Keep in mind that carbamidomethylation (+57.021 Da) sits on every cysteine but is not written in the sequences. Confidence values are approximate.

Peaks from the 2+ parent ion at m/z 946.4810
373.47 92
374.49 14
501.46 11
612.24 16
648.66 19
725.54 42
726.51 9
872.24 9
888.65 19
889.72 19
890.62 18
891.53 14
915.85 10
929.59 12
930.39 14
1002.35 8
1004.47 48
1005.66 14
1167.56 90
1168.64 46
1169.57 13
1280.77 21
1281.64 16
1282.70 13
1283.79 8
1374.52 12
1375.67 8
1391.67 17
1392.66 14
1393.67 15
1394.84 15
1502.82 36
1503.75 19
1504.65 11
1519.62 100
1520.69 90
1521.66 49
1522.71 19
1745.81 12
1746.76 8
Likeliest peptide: N(+0.98)GVVQLIYNNQFQPEK (high); else NGVVQ(+0.98)LIYNNQFQPEK (very low)
The site of the modification is ambiguous.
Formula: C85H130N22O27
Calculated monoisotopic mass: 1890.9476 Da
Mass error: -0.1 ppm
Protein: Peroxiredoxin Q, chloroplastic (PRXQ, Q9LU86)
Location: 189-204
Order taken from the database: N1-Q5, N10-F12, P14-E15
Fragment annotation (first sequence): b13 1519.62; y3 373.47; b13 iso1 1520.69; y9 1167.56; y8 1004.47; y9 iso1 1168.64; b7 725.54; b13-NH3 1502.82; y10 1280.77; b13-NH3 iso1 1503.75; b8 888.65; b12 1391.67; y10 iso1 1281.64; b6 612.24; y11 1393.67; y11 iso1 1394.84; y8 iso1 1005.66; y3 iso1 374.49; b12 iso1 1392.66; b15 1745.81; y4 501.46; b7 iso1 726.51; b15 iso1 1746.76; b9 1002.35

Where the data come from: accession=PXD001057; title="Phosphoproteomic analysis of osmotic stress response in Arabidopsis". Organism(s): Arabidopsis thaliana. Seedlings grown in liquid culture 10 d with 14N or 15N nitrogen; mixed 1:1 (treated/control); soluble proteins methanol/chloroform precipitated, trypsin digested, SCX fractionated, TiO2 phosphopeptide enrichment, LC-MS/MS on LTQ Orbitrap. The sample: strain: Columbia-0; genotype: wild type; time: 10 d growth, 5 min treatment; medium: modified Murashige and Skoog liquid medium with 1% sucrose; extract: soluble fraction, phosphopeptides enriched by TiO2; fraction: SCX fraction 6. Instrument = LTQ Orbitrap. Low-resolution MS/MS; allow 0.5 m/z on fragment masses.